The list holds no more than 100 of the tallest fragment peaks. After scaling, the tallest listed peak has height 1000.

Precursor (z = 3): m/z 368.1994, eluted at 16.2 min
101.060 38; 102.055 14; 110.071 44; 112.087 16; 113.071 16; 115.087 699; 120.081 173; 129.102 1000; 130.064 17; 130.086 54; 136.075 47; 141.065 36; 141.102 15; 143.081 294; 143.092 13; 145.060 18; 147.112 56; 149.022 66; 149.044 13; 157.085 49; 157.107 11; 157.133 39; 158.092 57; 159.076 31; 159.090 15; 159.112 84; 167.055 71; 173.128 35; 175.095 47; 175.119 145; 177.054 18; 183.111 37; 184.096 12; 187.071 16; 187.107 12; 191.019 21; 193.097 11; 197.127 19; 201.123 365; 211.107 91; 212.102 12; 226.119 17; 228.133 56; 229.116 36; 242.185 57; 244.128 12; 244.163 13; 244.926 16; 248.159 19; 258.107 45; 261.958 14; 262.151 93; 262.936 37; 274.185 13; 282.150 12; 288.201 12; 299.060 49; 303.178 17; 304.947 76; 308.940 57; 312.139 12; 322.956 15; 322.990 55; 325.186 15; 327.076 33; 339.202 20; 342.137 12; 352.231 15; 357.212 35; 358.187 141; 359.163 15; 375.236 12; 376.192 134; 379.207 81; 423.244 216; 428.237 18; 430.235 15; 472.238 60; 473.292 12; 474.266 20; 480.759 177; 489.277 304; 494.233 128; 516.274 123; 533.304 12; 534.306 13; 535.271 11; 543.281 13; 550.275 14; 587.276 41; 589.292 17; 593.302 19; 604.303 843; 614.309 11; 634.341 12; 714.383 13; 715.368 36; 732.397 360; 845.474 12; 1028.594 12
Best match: AADLKDLNSR
Certainty: 0.99
Molecular formula: C45H79N15O17
Calculated mass: 1101.5778 Da
Precursor error: -1.3 ppm
Bonds covered: 9 of 9
Protein's organism: Homo sapiens
Neutral mass: 1101.576 Da
Residues the ladder does not order: none
Fragment annotation:
112.087 imm R-NH3
115.087 a_2
143.081 b_2
157.107 y_1-H2O
158.092 y_1-NH3
159.076 internal-AD-CO
175.119 y_1
187.071 internal-AD
201.123 internal-DL-CO
228.133 internal-LN
229.116 internal-DL
242.185 internal-LK
244.128 internal-KD
258.107 b_3
262.151 y_2
357.212 internal-DLK
358.187 y_3-H2O
359.163 y_3-NH3
376.192 y_3
423.244 y_7²⁺
472.238 y_8-NH3²⁺
480.759 y_8²⁺
489.277 y_4
516.274 y_9²⁺
587.276 y_5-NH3
604.303 y_5
614.309 b_6
714.383 y_6-H2O
715.368 y_6-NH3
732.397 y_6
845.474 y_7

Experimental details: Material from Homo sapiens was analysed. Conditions of this sample: material: ejaculated spermatozoa. The protease here was trypsin. Spectra were acquired by HCD fragmentation.